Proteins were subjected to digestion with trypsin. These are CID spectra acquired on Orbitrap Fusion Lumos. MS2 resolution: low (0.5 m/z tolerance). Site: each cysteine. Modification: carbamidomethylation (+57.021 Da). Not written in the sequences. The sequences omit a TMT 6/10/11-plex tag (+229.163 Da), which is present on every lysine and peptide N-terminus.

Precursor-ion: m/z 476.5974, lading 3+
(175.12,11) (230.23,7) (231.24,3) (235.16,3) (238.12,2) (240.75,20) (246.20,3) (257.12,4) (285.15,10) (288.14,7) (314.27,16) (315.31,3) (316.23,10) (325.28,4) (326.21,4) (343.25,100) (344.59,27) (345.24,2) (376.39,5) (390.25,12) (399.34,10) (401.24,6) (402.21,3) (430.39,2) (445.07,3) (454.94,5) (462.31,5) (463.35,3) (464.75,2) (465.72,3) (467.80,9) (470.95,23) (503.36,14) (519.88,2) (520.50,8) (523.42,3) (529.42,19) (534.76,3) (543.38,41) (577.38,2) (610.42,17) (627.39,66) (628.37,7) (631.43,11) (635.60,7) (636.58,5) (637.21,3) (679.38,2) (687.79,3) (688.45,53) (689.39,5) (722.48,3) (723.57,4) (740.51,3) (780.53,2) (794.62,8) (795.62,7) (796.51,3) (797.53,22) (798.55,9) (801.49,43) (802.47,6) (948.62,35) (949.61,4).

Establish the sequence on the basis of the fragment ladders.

The precursor is at m/z 476.5974, its charge is 3+, and its neutral mass is 1426.770 Da.

y series, C-terminal residue first, counted from water plus a proton (19.018):
y1 175.12: +156.10 = R
y2 246.20: +71.08 = A
y3 343.25: +97.05 = P
y? 740.51: +397.26 = a stretch of undetermined residues
y? 797.53: +57.02 = G
From the final y ion to the whole peptide (MH+): 630.25 = a stretch of undetermined residues

The b-ion series, read from the N-terminus, with a start of 1.007 (one proton):
b1 390.25: +389.24 = C(+57.02) with the terminal +229.16
b2 503.36: +113.11 = L/I
b3 631.43: +128.07 = Q
b4 688.45: +57.02 = G
b5 801.49: +113.04 = L/I
b6 948.62: +147.13 = F

Across the two ladders, b 948.62 to the complement of y 343.25: 136.91 = H

Peptide matched to the spectrum: CLQGLFHPAR, computed mass 1426.771 Da. The steps do not tell L from I, so the letters chosen there are not shown by the ladders.

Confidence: 0.99
Ions assigned: [(175.12, "y1"), (240.75, "y4²⁺"), (246.20, "y2"), (314.27, "y5²⁺"), (316.23, "b3²⁺"), (325.28, "y3-H2O"), (326.21, "y3-NH3"), (343.25, "y3"), (390.25, "b1"), (399.34, "y7²⁺"), (401.24, "b5²⁺"), (462.31, "y4-H2O"), (470.95, "prec-H2O³⁺"), (503.36, "b2"), (519.88, "y9²⁺"), (543.38, "b7²⁺"), (627.39, "y5 or b9²⁺"), (631.43, "b3"), (688.45, "b4"), (689.39, "b4+i"), (740.51, "y6"), (797.53, "y7"), (798.55, "y7+i"), (801.49, "b5"), (802.47, "b5+i"), (948.62, "b6"), (949.61, "b6+i")]